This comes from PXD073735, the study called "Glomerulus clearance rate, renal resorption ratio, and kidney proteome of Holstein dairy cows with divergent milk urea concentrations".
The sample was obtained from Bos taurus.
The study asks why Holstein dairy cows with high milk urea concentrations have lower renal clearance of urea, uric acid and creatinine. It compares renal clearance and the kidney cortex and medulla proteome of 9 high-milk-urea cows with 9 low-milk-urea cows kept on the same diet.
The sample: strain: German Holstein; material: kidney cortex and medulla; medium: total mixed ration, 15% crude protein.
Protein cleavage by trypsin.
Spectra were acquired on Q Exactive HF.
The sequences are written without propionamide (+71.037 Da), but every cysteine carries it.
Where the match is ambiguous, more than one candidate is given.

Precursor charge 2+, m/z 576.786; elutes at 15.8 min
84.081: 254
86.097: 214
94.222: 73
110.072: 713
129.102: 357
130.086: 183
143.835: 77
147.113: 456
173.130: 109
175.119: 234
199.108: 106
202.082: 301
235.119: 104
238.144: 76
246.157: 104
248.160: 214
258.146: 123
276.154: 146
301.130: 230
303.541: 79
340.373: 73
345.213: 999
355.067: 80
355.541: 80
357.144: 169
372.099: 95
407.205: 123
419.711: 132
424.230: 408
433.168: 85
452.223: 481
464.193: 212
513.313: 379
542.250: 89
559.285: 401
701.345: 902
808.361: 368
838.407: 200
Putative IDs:
#1 SNLHPGSDPTK (confidence 99%)
Formula: C48H77N15O18
Share of listed intensity explained: 68%
Bonds covered: 6 of 10
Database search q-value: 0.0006
Cleavage: one end was not made by the enzyme
Fragment assignments: 84.081 -> imm(K-17), 86.097 -> imm(L/I), 110.072 -> imm(H), 129.102 -> y1-18, 130.086 -> y1-17, 147.113 -> y1, 199.108 -> internal PT, 202.082 -> b2, 235.119 -> internal HP, 248.160 -> y2, 345.213 -> y3, 419.711 -> y8^2, 424.230 -> a4, 452.223 -> b4, 701.345 -> y7, 808.361 -> b8, 838.407 -> y8